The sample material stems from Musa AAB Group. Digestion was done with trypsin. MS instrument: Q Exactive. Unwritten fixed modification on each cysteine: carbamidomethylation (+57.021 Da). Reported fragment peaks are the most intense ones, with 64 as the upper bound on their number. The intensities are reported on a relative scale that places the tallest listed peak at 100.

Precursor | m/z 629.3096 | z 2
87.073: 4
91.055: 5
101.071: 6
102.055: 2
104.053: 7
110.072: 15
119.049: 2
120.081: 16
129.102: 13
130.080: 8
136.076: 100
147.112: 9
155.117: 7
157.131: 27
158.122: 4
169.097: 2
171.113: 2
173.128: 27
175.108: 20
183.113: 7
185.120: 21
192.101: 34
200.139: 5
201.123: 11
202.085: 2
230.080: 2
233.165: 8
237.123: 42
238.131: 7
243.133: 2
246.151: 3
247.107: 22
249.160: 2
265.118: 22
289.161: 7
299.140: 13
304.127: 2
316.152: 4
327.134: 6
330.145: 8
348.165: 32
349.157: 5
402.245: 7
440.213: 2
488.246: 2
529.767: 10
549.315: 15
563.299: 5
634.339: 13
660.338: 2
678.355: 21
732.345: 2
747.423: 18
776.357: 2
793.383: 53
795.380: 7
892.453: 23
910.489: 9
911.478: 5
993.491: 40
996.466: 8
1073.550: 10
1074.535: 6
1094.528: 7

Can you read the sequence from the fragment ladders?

The precursor sits at m/z 629.3096 with charge 2+, so the neutral mass is 1256.605 Da.

Reading the y ions from the C-terminus, with water plus a proton (19.018) as the start:
y2 289.161: +270.143 = a mass that would fit N + R
y3 402.245: +113.084 = L/I
y4 549.315: +147.070 = F
y5 678.355: +129.040 = E
y6 793.383: +115.028 = D
y7 892.453: +99.070 = V
y8 993.491: +101.038 = T
Between the last y ion and the whole peptide (MH+): 264.12 = a mass that would fit T + Y

So far the sequence reads {264.12}TVDEFL{270.143}, with masses in place of the unread parts. Read L as L or I.

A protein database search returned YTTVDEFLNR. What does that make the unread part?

YT accounts for the 264.12 gap (calc. 264.111).
NR accounts for the 270.143 gap (calc. 270.144).
Whole peptide: calculated 1256.604 Da, measured 1256.605.

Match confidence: high, 99%
Identified fragments: {"immonium E": 102.055, "immonium F": 120.081, "immonium Y": 136.076, "TV-CO internal": 173.128, "TV-H2O internal": 183.113, "TV internal": 201.123, "a2": 237.123, "b2-H2O": 247.107, "b2": 265.118, "y2": 289.161, "TVD internal": 316.152, "y3": 402.245, "y8-H2O 2+": 488.246, "y4": 549.315, "y5-H2O": 660.338, "y5": 678.355, "y6-NH3": 776.357, "y6": 793.383, "y7": 892.453, "y8": 993.491}